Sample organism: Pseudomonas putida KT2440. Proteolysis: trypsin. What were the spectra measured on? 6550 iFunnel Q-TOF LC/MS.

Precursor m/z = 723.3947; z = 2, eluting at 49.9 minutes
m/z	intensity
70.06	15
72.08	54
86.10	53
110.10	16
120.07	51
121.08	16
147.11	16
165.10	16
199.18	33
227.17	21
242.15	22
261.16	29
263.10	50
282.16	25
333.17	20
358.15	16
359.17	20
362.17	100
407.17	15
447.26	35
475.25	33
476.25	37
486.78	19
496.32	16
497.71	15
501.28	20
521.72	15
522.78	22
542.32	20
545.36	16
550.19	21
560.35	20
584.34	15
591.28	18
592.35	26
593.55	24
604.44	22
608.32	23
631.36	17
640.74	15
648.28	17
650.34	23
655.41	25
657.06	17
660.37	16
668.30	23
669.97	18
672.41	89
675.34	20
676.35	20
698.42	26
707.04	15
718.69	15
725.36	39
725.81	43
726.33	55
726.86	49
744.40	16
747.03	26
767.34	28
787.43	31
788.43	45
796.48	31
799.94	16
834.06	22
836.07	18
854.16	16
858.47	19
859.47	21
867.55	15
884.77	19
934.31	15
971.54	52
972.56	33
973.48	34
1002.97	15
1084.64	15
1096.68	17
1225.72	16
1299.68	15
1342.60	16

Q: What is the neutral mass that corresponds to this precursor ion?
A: A neutral mass of 1444.775 Da follows from (m/z − 1.00728) × 2.

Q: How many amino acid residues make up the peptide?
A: 13 amino acid residues.

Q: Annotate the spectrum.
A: y1 = 147.11, y6 = 672.41, y7 = 787.43, y8 = 858.47, y9 = 971.54, y10 = 1084.64, y11^2 = 592.35, b2 = 263.10, b3 = 362.17, b4 = 475.25, b12 = 1299.68, a4 = 447.26, P immonium = 70.06, V immonium = 72.08, L/I immonium = 86.10, y8 13C = 859.47

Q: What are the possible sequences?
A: FDVIIADPPAFIK
Confidence: 90%
Competing matches: -

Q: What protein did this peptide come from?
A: Ribosomal RNA large subunit methyltransferase I (rlmI, Q88CQ3), residues 293 to 305.

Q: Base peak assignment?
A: Ion b3 is the peak at m/z 362.17: the first 3 residues (FDV), charge 1+.

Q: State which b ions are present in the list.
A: b2, b3, b4 and b12.

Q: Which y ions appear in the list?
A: y1, y6, y7, y8, y9, y10 and y11.